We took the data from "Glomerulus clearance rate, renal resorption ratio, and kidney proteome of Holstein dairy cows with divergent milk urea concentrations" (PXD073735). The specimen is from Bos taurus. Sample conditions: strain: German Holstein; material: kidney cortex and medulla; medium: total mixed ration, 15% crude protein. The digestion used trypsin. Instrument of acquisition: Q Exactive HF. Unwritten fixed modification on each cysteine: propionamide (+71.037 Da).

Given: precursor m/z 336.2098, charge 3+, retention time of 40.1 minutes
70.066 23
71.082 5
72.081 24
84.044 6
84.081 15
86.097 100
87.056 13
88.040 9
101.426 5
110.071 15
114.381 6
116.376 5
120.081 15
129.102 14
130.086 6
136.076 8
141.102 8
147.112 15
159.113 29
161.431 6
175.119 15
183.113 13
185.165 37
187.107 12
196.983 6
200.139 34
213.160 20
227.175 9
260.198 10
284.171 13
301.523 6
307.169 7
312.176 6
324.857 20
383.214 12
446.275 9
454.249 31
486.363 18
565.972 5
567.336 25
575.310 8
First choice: NLLVLAAHR
Posterior probability: 98%
Not ruled out: none
Calculated mass: 1005.6083 Da
Share of listed intensity explained: 55%
Bond coverage: 5 of 8
Source protein: Ubiquitin-like modifier-activating enzyme ATG7 (ATG7, A0AAA9T663)
Order not fixed by the main ion series: N1-V4
Peak identities:
- 175.119: y1
- 312.176: y2
- 383.214: y3
- 454.249: y4
- 567.336: y5
- 284.171: y5++
- 87.056: a1
- 200.139: a2
- 185.165: internal LV-CO
- 213.160: internal LV
- 227.175: internal LL
- 72.081: immonium V
- 86.097: immonium L/I
- 110.071: immonium H